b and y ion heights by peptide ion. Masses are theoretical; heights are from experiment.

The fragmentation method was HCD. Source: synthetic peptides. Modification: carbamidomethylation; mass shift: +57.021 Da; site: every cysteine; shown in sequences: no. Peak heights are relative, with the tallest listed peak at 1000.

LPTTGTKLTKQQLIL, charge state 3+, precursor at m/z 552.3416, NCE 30
132.102;592 [y1]
211.144;385 [b2]
245.186;406 [y2]
312.192;90 [b3]
350.205;37 [b7(2+)]
406.747;18 [b8(2+)]
413.239;50 [b4]
457.271;48 [b9(2+)]
521.319;55 [b10(2+)]
571.309;42 [b6]
585.348;135 [b11(2+)]
621.893;51 [y11(2+)]
649.377;1000 [b12(2+)]
672.417;164 [y12(2+)]
699.404;112 [b7]
705.919;995 [b13(2+)]
722.940;392 [y13(2+)]
742.482;50 [y6]
762.461;181 [b14(2+)]
771.467;516 [y14(2+)]
812.488;28 [b8]
843.530;67 [y7]
913.535;29 [b9]
956.614;21 [y8]
1297.747;23 [b12]

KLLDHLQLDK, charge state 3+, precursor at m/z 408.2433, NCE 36
147.113;988 [y1]
242.186;24 [b2]
252.145;27 [y4(2+)]
262.140;1000 [y2]
304.182;82 [b5(2+)]
355.270;32 [b3]
360.724;86 [b6(2+)]
375.224;529 [y3]
377.216;459 [y6(2+)]
424.753;28 [b7(2+)]
434.730;251 [y7(2+)]
470.297;113 [b4]
491.272;188 [y8(2+)]
503.282;376 [y4]
616.366;535 [y5]
753.425;290 [y6]
868.452;325 [y7]
981.536;113 [y8]

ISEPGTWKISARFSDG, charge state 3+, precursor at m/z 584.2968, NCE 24
191.066;21 [y2]
201.123;134 [b2]
330.166;32 [b3]
490.762;11 [y9(2+)]
550.293;5 [b10(2+)]
581.268;7 [y5]
583.801;172 [y10(2+)]
585.288;8 [b6]
634.325;11 [y11(2+)]
652.305;16 [y6]
662.836;50 [y12(2+)]
711.362;916 [y13(2+)]
739.337;59 [y7]
771.367;6 [b7]
775.884;365 [y14(2+)]
819.400;1000 [y15(2+)]
852.421;35 [y8]
899.462;11 [b8]
980.516;14 [y9]

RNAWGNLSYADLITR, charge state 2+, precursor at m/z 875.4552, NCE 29
175.119;183 [y1]
271.151;38 [b2]
342.188;15 [b3]
389.251;23 [y3]
502.335;1000 [y4]
528.268;16 [b4]
585.289;13 [b5]
617.362;21 [y5]
624.791;69 [b11(2+)]
681.333;35 [b12(2+)]
688.399;11 [y6]
699.332;15 [b6]
788.399;13 [b14(2+)]
812.416;42 [b7]
899.448;47 [b8]
938.494;38 [y8]
1062.512;37 [b9]
1133.549;48 [b10]
1165.621;13 [y10]
1222.643;37 [y11]
1248.576;695 [b11]
1361.660;80 [b12]
1408.722;18 [y12]
1474.744;49 [b13]
1479.759;14 [y13]
1575.791;47 [b14]
1593.802;56 [y14]

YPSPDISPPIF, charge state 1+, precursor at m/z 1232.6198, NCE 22
261.123;4 [b2]
348.155;5 [b3]
376.223;15 [y3]
473.276;1000 [y4]
560.235;38 [b5]
560.308;92 [y5]
673.319;254 [b6]
760.351;520 [b7]
857.404;58 [b8]
885.472;185 [y8]
954.457;16 [b9]
972.504;74 [y9]
1067.541;307 [b10]
1069.556;32 [y10]

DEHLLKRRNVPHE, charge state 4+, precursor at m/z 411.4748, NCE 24
148.060;198 [y1]
245.077;83 [b2]
285.119;4 [y2]
345.865;8 [y8(3+)]
350.205;15 [b8(3+)]
382.136;30 [b3]
383.560;45 [y9(3+)]
388.220;5 [b9(3+)]
421.254;199 [y10(3+)]
453.593;47 [b11(3+)]
466.941;1000 [y11(3+)]
499.280;310 [b12(3+)]
509.955;62 [y12(3+)]
574.836;10 [y9(2+)]
631.378;24 [y10(2+)]
679.886;12 [b11(2+)]

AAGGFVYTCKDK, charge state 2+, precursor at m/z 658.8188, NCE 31
143.081;240 [b2]
147.113;224 [y1]
200.103;81 [b3]
257.124;179 [b4]
262.140;81 [y2]
390.235;86 [y3]
404.193;190 [b5]
407.692;27 [y6(2+)]
457.226;102 [y7(2+)]
503.261;120 [b6]
530.760;138 [y8(2+)]
550.265;234 [y4]
559.271;178 [y9(2+)]
587.782;746 [y10(2+)]
623.300;408 [y11(2+)]
651.313;385 [y5]
666.325;34 [b7]
814.376;1000 [y6]
913.445;640 [y7]
1060.513;162 [y8]
1117.535;106 [y9]
1170.525;42 [b11]
1174.556;328 [y10]

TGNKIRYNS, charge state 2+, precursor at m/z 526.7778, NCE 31
106.050;151 [y1]
159.076;234 [b2]
273.119;119 [b3]
335.703;69 [b6(2+)]
390.722;201 [y6(2+)]
447.743;419 [y7(2+)]
474.257;279 [b8(2+)]
476.254;289 [y8(2+)]
514.298;87 [b5]
539.257;439 [y4]
652.341;1000 [y5]
670.399;87 [b6]
780.436;576 [y6]
894.479;164 [y7]

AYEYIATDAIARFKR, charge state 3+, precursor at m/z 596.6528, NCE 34
175.119;268 [y1]
235.108;491 [b2]
303.214;11 [y2]
339.214;6 [y5(2+)]
364.150;229 [b3]
395.756;9 [y6(2+)]
431.275;401 [y7(2+)]
450.282;22 [y3]
488.788;47 [y8(2+)]
527.214;42 [b4]
539.312;212 [y9(2+)]
574.830;898 [y10(2+)]
631.372;741 [y11(2+)]
677.421;5 [y5]
712.904;1000 [y12(2+)]
777.425;996 [y13(2+)]
790.505;5 [y6]
858.957;48 [y14(2+)]
861.542;19 [y7]
976.569;8 [y8]
1077.616;6 [y9]
1148.653;9 [y10]

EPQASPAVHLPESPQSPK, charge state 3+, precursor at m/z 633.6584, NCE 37
147.113;280 [y1]
227.103;196 [b2]
244.166;370 [y2]
331.198;118 [y3]
355.161;39 [b3]
435.222;99 [y8(2+)]
556.309;247 [y5]
560.293;58 [y10(2+)]
564.296;55 [b11(2+)]
643.341;206 [y6]
693.872;149 [y13(2+)]
737.388;82 [y14(2+)]
772.384;71 [y7]
869.436;1000 [y8]
982.520;178 [y9]
1119.579;132 [y10]

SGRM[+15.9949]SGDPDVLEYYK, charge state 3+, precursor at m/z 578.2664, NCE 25
147.113;75 [y1]
296.629;17 [b6(2+)]
310.176;67 [y2]
354.142;370 [b7(2+)]
358.187;16 [y5(2+)]
402.669;15 [b8(2+)]
407.721;13 [y6(2+)]
460.182;313 [b9(2+)]
473.239;97 [y3]
509.717;188 [b10(2+)]
513.761;1000 [y8(2+)]
566.259;55 [b11(2+)]
592.251;74 [b6]
602.282;258 [y4]
630.780;47 [b12(2+)]
707.278;829 [b7]
715.366;540 [y5]
814.435;270 [y6]
919.357;225 [b9]
929.461;202 [y7]
1018.426;74 [b10]
1026.514;278 [y8]

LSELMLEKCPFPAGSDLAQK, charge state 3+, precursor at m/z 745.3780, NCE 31
147.113;81 [y1]
201.123;149 [b2]
275.171;53 [y2]
330.166;320 [b3]
346.208;81 [y3]
443.250;90 [b4]
443.735;431 [y9(2+)]
459.293;115 [y4]
552.775;35 [b9(2+)]
574.291;97 [b5]
645.811;38 [y12(2+)]
661.352;60 [y6]
687.375;50 [b6]
709.858;80 [y13(2+)]
718.373;241 [y7]
723.362;30 [b12(2+)]
774.380;49 [y14(2+)]
789.410;226 [y8]
816.417;39 [b7]
830.907;93 [b15(2+)]
830.922;93 [y15(2+)]
886.463;1000 [y9]
896.442;109 [y16(2+)]
944.512;38 [b8]
952.984;40 [y17(2+)]
1017.505;44 [y18(2+)]
1033.531;49 [y10]
1061.021;43 [y19(2+)]
1104.543;140 [b9]
1130.584;198 [y11]
1290.615;64 [y12]
1348.664;32 [b11]

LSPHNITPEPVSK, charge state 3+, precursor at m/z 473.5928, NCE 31
147.113;291 [y1]
201.123;452 [b2]
215.637;29 [y4(2+)]
234.145;274 [y2]
328.684;284 [y6(2+)]
331.685;46 [b6(2+)]
379.208;42 [y7(2+)]
382.208;63 [b7(2+)]
430.266;808 [y4]
435.235;52 [b4]
549.278;201 [b5]
559.309;55 [y5]
561.301;422 [y10(2+)]
609.828;395 [y11(2+)]
653.344;98 [y12(2+)]
656.361;1000 [y6]
662.362;138 [b6]
757.409;135 [y7]
870.493;59 [y8]
984.536;139 [y9]

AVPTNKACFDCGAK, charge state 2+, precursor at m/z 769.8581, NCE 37
147.113;252 [y1]
171.113;375 [b2]
218.150;57 [y2]
275.171;208 [y3]
435.202;626 [y4]
528.734;65 [y9(2+)]
550.229;223 [y5]
585.755;72 [y10(2+)]
636.279;89 [y11(2+)]
684.805;441 [y12(2+)]
697.297;262 [y6]
857.328;547 [y7]
928.365;1000 [y8]
1056.460;224 [y9]
1170.503;155 [y10]
1271.551;135 [y11]
1368.604;81 [y12]